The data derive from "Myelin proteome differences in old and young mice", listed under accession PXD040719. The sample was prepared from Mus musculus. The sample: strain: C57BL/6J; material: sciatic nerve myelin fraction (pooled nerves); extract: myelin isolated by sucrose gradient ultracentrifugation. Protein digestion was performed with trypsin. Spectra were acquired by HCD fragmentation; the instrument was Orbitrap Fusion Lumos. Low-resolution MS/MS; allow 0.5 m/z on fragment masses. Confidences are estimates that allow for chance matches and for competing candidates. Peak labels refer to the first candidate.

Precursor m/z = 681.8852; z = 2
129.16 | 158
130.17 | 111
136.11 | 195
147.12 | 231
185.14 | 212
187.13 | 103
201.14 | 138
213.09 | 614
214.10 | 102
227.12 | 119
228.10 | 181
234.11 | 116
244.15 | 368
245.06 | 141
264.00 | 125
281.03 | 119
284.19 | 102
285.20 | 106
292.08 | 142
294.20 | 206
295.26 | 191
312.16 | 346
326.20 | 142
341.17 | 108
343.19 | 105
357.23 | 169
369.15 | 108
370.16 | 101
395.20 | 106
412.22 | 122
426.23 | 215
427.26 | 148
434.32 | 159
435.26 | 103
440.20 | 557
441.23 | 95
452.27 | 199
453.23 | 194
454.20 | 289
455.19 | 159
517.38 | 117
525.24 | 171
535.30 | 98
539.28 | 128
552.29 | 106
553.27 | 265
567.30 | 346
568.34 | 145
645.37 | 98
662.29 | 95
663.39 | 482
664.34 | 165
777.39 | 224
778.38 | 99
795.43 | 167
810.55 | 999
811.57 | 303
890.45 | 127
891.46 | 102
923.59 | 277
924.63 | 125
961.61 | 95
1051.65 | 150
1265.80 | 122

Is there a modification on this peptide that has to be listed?
No.

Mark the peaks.
  810.55 y7
  213.09 b2
  440.20 b4
  244.15 y2
  312.16 b3
  567.30 y5-NH3 or y10-H2O^2
  811.57 y7 13C
  923.59 y8
  553.27 b5
  147.12 y1
  185.14 a2
  294.20 b3-H2O
  525.24 a5
  357.23 y3
  129.16 y1-H2O
  1051.65 y9
  924.63 y8 13C
  412.22 a4
  1265.80 y11
  227.12 y2-NH3
  284.19 a3
  535.30 b5-H2O
  441.23 b4 13C

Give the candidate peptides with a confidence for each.
PDVQLPEVQLPK [99%]

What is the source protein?
Periaxin (Prx, O55103), residues 462 to 473.

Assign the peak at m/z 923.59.
m/z 923.59: y8, the last 8 residues (LPEVQLPK), charge 1+.

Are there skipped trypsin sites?
No missed sites.